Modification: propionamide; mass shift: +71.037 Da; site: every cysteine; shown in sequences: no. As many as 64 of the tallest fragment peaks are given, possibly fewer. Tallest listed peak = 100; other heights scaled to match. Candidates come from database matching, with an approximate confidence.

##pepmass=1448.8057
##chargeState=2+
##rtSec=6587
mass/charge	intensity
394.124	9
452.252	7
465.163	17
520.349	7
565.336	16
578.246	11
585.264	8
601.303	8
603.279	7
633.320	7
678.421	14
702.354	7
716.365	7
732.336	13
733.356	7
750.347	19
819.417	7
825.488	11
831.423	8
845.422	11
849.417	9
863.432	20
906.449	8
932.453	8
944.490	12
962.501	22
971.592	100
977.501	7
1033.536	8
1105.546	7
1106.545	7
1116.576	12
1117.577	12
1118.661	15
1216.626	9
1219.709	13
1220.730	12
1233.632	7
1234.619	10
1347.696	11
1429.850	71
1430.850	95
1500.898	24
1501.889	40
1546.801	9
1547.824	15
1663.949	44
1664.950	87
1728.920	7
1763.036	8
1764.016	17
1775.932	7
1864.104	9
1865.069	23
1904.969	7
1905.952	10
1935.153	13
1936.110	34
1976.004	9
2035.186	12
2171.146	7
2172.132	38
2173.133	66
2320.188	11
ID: FLTADMALVATVYAPITFPPASVLLFK
Reliability: highly likely, 90%
Runners-up: none close
Modified residues: none
Error: +3.7 ppm
Explained intensity: 62%
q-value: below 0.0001
Protein match: Pre-rRNA-processing protein TSR1 homolog (TSR1, Q2NL82)
Residues the ladder does not order: F1-A7, P15-I16, P19-V23, L24-K27
Explained peaks:
* 520.349 = y4
* 971.592 = y9
* 1118.661 = y10
* 1219.709 = y11
* 1429.850 = y13
* 1500.898 = y14
* 1663.949 = y15
* 1763.036 = y16
* 750.347 = b7
* 863.432 = b8
* 962.501 = b9
* 1033.536 = b10
* 732.336 = b7-18
* 845.422 = b8-18
* 944.490 = b9-18
* 1116.576 = b11-18
* 1546.801 = b15-18
* 2173.133 = b21-18
* 452.252 = PPASV internal
* 565.336 = PPASVL internal
* 1117.577 = b11-18 13C
* 1430.850 = y13 13C
* 1501.889 = y14 13C
* 1664.950 = y15 13C

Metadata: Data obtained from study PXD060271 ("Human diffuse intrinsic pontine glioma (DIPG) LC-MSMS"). Species: Homo sapiens. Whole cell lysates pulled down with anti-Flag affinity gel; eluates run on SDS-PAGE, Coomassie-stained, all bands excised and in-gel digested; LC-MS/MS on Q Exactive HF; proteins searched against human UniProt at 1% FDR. Digestion was done with trypsin. Instrument = Q Exactive HF; fragmentation = HCD.